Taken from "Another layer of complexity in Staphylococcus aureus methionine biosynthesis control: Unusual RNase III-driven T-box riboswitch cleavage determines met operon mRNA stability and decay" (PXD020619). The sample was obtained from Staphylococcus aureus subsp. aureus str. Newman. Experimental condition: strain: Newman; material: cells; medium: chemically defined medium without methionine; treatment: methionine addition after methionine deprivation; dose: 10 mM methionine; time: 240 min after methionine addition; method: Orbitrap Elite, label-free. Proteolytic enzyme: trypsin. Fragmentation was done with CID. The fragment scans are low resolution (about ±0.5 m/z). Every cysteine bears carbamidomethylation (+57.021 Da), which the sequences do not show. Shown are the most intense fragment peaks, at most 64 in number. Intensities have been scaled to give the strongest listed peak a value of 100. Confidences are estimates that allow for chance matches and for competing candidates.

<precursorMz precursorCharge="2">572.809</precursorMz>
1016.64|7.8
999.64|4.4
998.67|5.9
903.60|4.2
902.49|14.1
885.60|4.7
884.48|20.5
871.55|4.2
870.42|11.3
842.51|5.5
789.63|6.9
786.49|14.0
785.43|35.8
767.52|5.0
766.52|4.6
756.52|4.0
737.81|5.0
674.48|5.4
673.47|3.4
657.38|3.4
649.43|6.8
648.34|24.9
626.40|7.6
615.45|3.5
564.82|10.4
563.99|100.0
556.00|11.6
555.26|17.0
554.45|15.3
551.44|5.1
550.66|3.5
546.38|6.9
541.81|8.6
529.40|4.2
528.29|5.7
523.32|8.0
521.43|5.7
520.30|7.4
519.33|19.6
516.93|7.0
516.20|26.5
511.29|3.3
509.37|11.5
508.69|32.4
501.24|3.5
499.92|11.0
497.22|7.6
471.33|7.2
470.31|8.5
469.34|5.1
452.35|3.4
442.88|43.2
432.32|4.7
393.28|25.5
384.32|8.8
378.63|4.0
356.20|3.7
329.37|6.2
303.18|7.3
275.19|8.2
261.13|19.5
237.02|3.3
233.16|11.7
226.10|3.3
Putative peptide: IFVHESERK (firm)
Elemental formula: C51H81N15O15; Calculated monoisotopic mass: 1143.6037 Da; Bonds covered: 8 of 8; Taxon: Staphylococcus aureus; Neutral mass: 1143.603 Da; Order not fixed by the main ion series: none
Peak labels:
233.16 → a2
261.13 → b2
303.18 → y2
384.32 → y6-H2O²⁺
393.28 → y6²⁺
432.32 → y3
442.88 → y7²⁺
469.34 → a4
497.22 → b4
499.92 → b8²⁺
501.24 → y4-H2O
516.20 → y8²⁺
519.33 → y4
520.30 → y4 13C
563.99 → precursor-H2O²⁺
626.40 → b5
648.34 → y5
649.43 → y5 13C
785.43 → y6
786.49 → y6 13C
842.51 → b7
884.48 → y7
885.60 → y7 13C